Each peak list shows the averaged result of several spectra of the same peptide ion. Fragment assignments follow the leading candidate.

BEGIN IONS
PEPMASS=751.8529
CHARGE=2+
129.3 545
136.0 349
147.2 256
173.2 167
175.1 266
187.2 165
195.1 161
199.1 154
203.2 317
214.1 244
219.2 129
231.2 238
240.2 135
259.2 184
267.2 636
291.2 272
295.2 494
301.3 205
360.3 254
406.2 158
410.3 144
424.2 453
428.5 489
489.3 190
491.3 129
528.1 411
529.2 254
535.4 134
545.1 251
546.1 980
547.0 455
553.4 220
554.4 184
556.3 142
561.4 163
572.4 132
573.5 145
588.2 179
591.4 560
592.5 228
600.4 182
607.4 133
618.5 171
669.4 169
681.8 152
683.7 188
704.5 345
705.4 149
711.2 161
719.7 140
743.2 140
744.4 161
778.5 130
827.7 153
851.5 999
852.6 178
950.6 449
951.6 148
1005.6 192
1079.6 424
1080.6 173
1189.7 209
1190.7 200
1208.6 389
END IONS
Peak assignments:
147.2  y1
291.2  y3
428.5  y4
591.4  y5
704.5  y6
851.5  y7
950.6  y8
1079.6  y9
1208.6  y10
295.2  b2
424.2  b3
553.4  b4
410.3  y4-H2O
406.2  b3-H2O
267.2  a2
743.2  parent-H2O²⁺
136.0  imm Y
592.5  y5 isotope
705.4  y6 isotope
852.6  y7 isotope
951.6  y8 isotope
1080.6  y9 isotope
Best match: M[Oxidation]FEEVFIYHGSK, confident, 99%
Formula: C70H99N15O20S
Theoretical neutral mass: 1501.6912 Da
Matched intensity: 45%
Order taken from the database: M1-F2, G10-S11

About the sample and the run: This sample is of Zea mays origin. Fragmentation | HCD. Fragment tolerance: 0.5 m/z.